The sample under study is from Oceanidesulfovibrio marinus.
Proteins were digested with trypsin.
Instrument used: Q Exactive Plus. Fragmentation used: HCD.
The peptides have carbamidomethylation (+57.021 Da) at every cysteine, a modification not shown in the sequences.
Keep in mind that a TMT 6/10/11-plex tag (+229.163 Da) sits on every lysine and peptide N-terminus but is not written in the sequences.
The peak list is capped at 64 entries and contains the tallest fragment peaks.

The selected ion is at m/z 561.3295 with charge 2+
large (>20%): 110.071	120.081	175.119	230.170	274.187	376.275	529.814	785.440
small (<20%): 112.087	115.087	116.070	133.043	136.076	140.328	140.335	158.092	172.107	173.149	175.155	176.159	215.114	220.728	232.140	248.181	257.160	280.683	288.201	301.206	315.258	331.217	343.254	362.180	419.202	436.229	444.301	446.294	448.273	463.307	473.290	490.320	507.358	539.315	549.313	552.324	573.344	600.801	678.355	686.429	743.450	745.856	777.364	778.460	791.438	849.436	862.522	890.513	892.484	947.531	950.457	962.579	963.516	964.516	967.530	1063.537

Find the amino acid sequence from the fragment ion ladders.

At charge 2+, a precursor m/z of 561.3295 gives a neutral mass of 1120.644 Da.

y-ion series, C-terminus onward, starting at 19.018 (water plus a proton):
y1 175.119: +156.101 = R
y2 232.140: +57.021 = G
y4 436.229: +204.089 = perhaps F + G (order unknown)
y5 549.313: +113.084 = L/I
y6 678.355: +129.042 = E
y7 791.438: +113.083 = L/I
Last y ion to MH+: 330.21 = T with the terminal +229.16

b series | from N-terminus | start H+ (1.007):
b1 331.217: +330.210 = T with the terminal +229.16
b2 444.301: +113.084 = L/I
b3 573.344: +129.043 = E
b4 686.429: +113.085 = L/I
b5 743.450: +57.021 = G
b6 890.513: +147.063 = F
b7 947.531: +57.018 = G
Whole peptide (MH+, less water) minus the last b ion: 156.11 = R

The spectrum matches TLELGFGR, whose calculated mass is 1120.644 Da. The mass differences alone cannot distinguish L from I.

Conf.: 99%
Fragment annotation: intact tag (230.170), y1+ (175.119), Imm-F (120.081), b3+ (573.344), y5+ (549.313), b5+ (743.450), y1-NH3+ (158.092), y2-NH3+ (215.114), parent-H2O++ (552.324), b1+ (331.217), y7+ (791.438), b4+ (686.429), b2+ (444.301), Imm-R-NH3 (112.087), b6+ (890.513), y3-NH3+ (362.180), b7+ (947.531), y6+ (678.355), y2+ (232.140), y4-NH3+ (419.202), a6+ (862.522), y4+ (436.229)